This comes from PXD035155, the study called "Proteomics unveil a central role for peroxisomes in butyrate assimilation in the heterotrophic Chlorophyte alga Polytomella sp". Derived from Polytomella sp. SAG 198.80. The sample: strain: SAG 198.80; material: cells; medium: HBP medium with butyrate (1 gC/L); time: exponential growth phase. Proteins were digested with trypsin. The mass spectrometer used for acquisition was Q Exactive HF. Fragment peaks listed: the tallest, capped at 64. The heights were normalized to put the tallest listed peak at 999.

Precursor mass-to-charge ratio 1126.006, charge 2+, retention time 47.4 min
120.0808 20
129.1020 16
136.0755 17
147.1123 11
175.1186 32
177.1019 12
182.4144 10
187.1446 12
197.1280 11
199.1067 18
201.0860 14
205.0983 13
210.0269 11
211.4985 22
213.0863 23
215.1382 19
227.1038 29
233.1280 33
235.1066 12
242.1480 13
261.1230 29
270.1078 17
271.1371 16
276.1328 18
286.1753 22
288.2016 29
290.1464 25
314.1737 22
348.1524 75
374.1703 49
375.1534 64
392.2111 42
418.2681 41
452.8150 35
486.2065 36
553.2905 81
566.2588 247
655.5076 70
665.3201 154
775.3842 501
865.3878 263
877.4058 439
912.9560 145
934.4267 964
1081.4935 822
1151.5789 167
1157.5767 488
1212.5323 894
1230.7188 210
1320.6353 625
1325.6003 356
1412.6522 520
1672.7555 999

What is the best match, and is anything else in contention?
GFSGETPYSIMFGPDVC(pam)GSTK (0.90)

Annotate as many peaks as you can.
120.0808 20 Imm-F
129.1020 16 y1-H2O
136.0755 17 Imm-Y
147.1123 11 y1
175.1186 32 unassigned
177.1019 12 a2
182.4144 10 unassigned
187.1446 12 unassigned
197.1280 11 unassigned
199.1067 18 TP internal
201.0860 14 unassigned
205.0983 13 b2
210.0269 11 unassigned
211.4985 22 unassigned
213.0863 23 PD internal
215.1382 19 unassigned
227.1038 29 unassigned
233.1280 33 PY-CO internal
235.1066 12 FS internal
242.1480 13 unassigned
261.1230 29 PY internal
270.1078 17 GPD internal
271.1371 16 unassigned
276.1328 18 unassigned
286.1753 22 unassigned
288.2016 29 unassigned
290.1464 25 unassigned
314.1737 22 unassigned
348.1524 75 PYS internal
374.1703 49 unassigned
375.1534 64 unassigned
392.2111 42 y4
418.2681 41 unassigned
452.8150 35 unassigned
486.2065 36 unassigned
553.2905 81 unassigned
566.2588 247 y5
655.5076 70 unassigned
665.3201 154 y6
775.3842 501 unassigned
865.3878 263 unassigned
877.4058 439 y8
912.9560 145 unassigned
934.4267 964 y9
1081.4935 822 y10
1151.5789 167 unassigned
1157.5767 488 unassigned
1212.5323 894 y11
1230.7188 210 unassigned
1320.6353 625 unassigned
1325.6003 356 unassigned
1412.6522 520 y13
1672.7555 999 y15

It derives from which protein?
Calreticulin (PPAR00522_LOCUS11289, A0A7S0YGD2, Polytomella parva), residues 121 to 141.

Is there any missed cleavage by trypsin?
Count: 0.

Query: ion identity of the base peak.
That's y15 at m/z 1672.7555, in other words the last 15 residues (PYSIMFGPDVCGSTK), charge 1+.